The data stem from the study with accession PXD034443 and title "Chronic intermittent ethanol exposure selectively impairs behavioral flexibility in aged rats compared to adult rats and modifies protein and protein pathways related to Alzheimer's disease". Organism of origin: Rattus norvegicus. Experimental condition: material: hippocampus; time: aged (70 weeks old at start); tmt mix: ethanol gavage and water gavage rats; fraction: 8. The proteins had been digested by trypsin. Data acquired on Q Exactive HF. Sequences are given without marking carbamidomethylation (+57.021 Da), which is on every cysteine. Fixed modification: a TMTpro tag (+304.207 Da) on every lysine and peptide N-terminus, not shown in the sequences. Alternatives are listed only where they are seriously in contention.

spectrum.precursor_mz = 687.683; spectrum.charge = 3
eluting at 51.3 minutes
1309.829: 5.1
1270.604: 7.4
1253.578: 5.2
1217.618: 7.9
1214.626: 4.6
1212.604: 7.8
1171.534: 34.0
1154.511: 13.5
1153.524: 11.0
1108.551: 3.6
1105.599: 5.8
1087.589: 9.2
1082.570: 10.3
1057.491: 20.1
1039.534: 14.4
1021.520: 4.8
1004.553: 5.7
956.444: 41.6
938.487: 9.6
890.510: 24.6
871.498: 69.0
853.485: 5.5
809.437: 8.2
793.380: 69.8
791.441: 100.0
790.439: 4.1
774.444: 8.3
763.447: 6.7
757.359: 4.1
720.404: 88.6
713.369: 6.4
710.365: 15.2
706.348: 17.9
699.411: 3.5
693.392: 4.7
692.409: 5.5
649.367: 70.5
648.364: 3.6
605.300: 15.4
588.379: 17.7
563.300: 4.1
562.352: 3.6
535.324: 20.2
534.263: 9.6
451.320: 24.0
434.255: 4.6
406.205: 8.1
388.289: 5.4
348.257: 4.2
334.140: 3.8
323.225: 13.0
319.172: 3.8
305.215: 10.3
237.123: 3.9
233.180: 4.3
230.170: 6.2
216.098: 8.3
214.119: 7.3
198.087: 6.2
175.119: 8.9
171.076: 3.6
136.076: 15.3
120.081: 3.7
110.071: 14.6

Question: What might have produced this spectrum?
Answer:
1. MVNAAVNTYSTAQSGSR [99%]

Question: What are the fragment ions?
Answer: 791.441 = b5; 720.404 = b4; 649.367 = b3; 793.380 = y8; 956.444 = y9; 1171.534 = y11; 890.510 = b6; 535.324 = b2; 1057.491 = y10; 706.348 = y7; 605.300 = y6; 136.076 = imm(Y); 1154.511 = y11-NH3; 1153.524 = y11-H2O; 305.215 = intact tag; 534.263 = y5; 1087.589 = b8-H2O; 175.119 = y1; 216.098 = int NT; 406.205 = y4; 1270.604 = y12; 214.119 = int VN; 763.447 = a5; 198.087 = int NT-H2O; 1105.599 = b8; 1004.553 = b7; 692.409 = a4; 1253.578 = y12-NH3; 319.172 = y3